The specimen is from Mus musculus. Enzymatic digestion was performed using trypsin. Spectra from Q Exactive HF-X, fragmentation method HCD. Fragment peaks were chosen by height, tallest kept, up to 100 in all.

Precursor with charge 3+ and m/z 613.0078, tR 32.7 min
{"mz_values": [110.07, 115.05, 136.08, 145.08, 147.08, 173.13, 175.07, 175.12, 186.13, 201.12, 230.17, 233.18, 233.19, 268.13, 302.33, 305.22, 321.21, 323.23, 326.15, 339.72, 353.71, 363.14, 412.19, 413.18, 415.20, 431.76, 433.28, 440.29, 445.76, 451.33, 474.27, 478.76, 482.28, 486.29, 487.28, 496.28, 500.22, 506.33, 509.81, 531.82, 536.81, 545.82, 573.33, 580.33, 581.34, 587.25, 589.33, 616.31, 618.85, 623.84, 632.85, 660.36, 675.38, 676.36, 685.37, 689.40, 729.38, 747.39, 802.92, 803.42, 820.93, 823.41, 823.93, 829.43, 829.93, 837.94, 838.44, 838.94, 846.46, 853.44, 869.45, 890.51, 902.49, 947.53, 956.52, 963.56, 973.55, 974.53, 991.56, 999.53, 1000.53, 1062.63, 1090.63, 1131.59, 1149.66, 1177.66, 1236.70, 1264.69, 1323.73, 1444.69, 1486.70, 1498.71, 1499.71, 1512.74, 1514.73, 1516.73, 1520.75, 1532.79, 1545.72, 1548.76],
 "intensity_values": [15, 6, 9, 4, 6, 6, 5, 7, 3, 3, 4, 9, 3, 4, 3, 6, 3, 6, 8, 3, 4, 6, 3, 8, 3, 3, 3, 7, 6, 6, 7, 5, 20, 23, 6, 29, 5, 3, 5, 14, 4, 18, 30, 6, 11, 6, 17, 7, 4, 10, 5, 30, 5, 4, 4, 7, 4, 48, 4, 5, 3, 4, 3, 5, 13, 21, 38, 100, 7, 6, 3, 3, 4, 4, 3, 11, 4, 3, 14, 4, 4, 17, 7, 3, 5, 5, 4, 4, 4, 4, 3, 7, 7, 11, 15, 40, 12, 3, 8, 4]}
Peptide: (+304.21)-FGPNAISVSLSPMGR 0.85 / none of these 0.15
Chemical formula: C75[13C]7H134N20[15N]2O23S | Theoretical neutral mass: 1835.9888 Da | Share of listed intensity explained: 19% | Bonds covered: 4 of 14 | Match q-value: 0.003 | Protein match: Activating molecule in BECN1-regulated autophagy protein 1 (Ambra1, A2AH22) | Residues: 941-955 | Taxon: Mus musculus | Observed mass: 1836.002 Da
Identified fragments:
747.39 → y7
660.36 → y6
1062.63 → a8
991.56 → b7
963.56 → a7
175.12 → y1
1090.63 → b8
846.46 → y8
305.22 → cleaved tag
829.43 → y8-NH3
1177.66 → b9
1149.66 → a9
729.38 → y7-H2O
973.55 → b7-H2O
974.53 → b7-NH3